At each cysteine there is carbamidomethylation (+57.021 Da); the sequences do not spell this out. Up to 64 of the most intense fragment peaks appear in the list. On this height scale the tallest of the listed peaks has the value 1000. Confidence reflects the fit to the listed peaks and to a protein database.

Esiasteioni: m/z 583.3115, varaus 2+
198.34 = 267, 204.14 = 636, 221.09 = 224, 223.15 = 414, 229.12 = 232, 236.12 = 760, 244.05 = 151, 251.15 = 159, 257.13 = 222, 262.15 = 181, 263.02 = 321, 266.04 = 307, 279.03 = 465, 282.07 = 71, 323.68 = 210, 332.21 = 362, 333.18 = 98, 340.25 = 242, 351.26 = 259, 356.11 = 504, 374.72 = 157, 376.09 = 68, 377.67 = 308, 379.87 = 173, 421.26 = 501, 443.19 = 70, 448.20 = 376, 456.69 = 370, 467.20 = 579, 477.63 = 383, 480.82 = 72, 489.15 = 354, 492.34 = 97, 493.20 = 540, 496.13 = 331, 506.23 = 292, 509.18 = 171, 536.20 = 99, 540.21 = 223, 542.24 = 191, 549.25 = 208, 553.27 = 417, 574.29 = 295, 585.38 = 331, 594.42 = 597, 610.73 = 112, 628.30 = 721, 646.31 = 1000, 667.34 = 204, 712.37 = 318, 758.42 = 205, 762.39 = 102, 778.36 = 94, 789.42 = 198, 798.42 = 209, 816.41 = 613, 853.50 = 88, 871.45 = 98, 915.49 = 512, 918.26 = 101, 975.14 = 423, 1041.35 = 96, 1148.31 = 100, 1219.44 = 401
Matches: {"HLVAVPTDEGK": "almost certain, 99%"}
Mods: none | Molecular formula: C51H84N14O17 | Monoisotopic mass: 1164.6139 Da | Mass error: -4.7 ppm | Matched intensity: 26% | Bonds covered: 7 of 10 | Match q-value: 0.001 | Neutral mass: 1164.608 Da
Fragment matches:
- 333.18: y3
- 448.20: y4
- 549.25: y5
- 646.31: y6
- 816.41: y8
- 915.49: y9
- 251.15: b2
- 421.26: b4
- 628.30: y6-H2O
- 332.21: b3-H2O
- 223.15: a2

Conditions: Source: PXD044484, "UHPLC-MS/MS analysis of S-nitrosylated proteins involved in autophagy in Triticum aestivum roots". The sample analysed here came from Triticum aestivum. Sample conditions: strain: Kazanskaya Yubileinaya; material: root tips; extract: water-soluble proteins, in-gel trypsin digest of excised gel band. The protease used was trypsin. What were the spectra measured on? timsTOF Pro 2.